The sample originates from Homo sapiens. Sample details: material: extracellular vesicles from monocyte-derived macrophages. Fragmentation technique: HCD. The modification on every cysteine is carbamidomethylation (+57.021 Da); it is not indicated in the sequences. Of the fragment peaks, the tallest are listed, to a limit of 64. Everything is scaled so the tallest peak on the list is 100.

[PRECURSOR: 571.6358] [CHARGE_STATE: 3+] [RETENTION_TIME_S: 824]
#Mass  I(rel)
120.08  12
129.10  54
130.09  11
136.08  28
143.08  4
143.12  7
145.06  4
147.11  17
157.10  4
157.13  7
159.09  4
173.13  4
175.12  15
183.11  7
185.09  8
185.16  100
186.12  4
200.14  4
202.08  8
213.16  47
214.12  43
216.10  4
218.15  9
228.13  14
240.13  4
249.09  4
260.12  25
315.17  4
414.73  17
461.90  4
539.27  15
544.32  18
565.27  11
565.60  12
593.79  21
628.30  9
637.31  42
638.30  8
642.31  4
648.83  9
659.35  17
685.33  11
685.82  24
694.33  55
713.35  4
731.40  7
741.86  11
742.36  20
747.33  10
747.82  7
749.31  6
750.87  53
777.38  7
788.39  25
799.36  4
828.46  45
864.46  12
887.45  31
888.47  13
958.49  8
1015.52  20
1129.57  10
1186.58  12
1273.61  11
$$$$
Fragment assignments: y3 at 260.12, y5 at 544.32, y6 at 659.35, y7 at 788.39, y8 at 887.45, y9 at 958.49, y10 at 1015.52, y11 at 1129.57, y11++ at 565.27, y12 at 1186.58, y12++ at 593.79, y13 at 1273.61, y13++ at 637.31, y14++ at 694.33, y15++ at 750.87, b2 at 213.16, y2-H2O at 145.06, y13-H2O++ at 628.30, y14-H2O++ at 685.33, y14-NH3++ at 685.82, y15-H2O++ at 741.86, y15-NH3++ at 742.36, a2 at 185.16, internal-PS-CO at 157.10, internal-PS at 185.09, internal-IN-CO at 200.14, internal-NS at 202.08, internal-IN at 228.13, internal-INS at 315.17
Possible identities:
  LVINSGNGAVEDRKPSG (confidence 99%)
Mods: none
Molecular formula: C71H121N23O26
Calculated mass: 1711.8853 Da
Backbone bonds with an ion: 12 of 16
From protein: CD44 antigen (CD44, P16070)
Protein positions: 682-698
Taxon: Homo sapiens
Order taken from the database: L1-V2, R13-K14, P15-G17